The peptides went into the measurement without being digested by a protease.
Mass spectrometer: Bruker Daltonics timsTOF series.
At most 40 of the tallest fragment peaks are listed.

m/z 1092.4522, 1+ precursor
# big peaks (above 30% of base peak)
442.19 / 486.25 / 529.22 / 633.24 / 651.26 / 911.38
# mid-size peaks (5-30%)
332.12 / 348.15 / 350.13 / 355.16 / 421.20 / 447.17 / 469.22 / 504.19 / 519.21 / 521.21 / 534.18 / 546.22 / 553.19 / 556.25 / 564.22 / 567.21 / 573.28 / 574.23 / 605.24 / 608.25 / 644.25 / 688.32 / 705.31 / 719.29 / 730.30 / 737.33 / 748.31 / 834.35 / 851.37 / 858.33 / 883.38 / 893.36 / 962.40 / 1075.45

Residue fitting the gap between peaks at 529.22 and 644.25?
Gap 115.03: aspartate (D), residue mass 115.03.

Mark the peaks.
442.19 = y3, 529.22 = y4, 644.25 = y5, 858.33 = y7, 350.13 = b3, 564.22 = b5, 651.26 = b6, 748.31 = b7, 911.38 = b8, 546.22 = b5-H2O, 633.24 = b6-H2O, 730.30 = b7-H2O, 893.36 = b8-H2O, 883.38 = a8, 348.15 = int(SPY)

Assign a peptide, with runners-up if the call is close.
{"FSDVDSPYY": "95%"}